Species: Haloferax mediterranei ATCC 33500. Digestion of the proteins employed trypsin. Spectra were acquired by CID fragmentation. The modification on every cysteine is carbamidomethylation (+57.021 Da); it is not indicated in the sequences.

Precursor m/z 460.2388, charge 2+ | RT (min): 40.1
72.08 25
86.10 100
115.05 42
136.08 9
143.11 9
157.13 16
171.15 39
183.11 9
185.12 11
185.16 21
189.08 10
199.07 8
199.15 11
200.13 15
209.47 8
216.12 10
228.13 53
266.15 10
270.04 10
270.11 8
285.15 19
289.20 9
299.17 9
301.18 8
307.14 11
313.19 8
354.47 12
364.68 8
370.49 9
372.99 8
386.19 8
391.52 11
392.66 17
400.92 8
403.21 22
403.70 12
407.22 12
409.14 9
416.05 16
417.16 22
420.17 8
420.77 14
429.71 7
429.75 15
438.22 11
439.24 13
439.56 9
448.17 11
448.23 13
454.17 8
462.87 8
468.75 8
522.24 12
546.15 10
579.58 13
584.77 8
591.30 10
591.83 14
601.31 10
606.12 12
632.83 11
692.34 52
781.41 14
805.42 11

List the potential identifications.
(carb)-ALGINTCK (prob. 85%)

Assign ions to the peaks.
307.14	y2
522.24	y4
692.34	y6
805.42	y7
228.13	b2
285.15	b3
86.10	immonium L/I

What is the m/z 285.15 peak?
The peak at m/z 285.15 is assigned to b3, which represents the first 3 residues (ALG), charge 1+.

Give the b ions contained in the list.
b2 and b3.